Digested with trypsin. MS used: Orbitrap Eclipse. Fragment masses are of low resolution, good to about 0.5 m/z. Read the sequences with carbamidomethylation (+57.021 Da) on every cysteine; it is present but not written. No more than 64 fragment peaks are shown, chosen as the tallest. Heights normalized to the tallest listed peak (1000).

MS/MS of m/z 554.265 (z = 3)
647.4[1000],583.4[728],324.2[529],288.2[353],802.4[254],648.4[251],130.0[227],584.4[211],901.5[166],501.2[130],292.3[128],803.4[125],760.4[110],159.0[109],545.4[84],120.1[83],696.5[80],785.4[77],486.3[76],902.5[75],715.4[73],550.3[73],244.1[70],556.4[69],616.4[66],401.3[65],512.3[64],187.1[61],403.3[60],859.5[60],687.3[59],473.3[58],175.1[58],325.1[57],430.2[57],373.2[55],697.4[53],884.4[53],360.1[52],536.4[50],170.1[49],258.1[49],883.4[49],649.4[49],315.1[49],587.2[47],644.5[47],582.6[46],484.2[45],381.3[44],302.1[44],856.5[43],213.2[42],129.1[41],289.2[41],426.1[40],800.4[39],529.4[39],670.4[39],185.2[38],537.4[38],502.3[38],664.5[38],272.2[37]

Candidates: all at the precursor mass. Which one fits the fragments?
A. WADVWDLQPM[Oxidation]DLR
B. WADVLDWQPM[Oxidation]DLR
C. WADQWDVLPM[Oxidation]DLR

Choice C, WADQWDVLPM[Oxidation]DLR. For the b and y ions, the match counts are 10 for A, 9 for B and 16 for C.

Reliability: 0.99
Fragment annotation:
175.1,y(1)+
288.2,y(2)+
403.3,y(3)+
550.3,y(4)+
647.4,y(5)+
324.2,y(5)++
760.4,y(6)+
859.5,y(7)+
258.1,b(2)+
373.2,b(3)+
501.2,b(4)+
802.4,b(6)+
901.5,b(7)+
556.4,b(9)++
484.2,b(4)-NH3+
883.4,b(7)-H2O+
159.0,Imm-W
502.3,b(4)+ M+1
648.4,y(5)+ M+1
803.4,b(6)+ M+1
902.5,b(7)+ M+1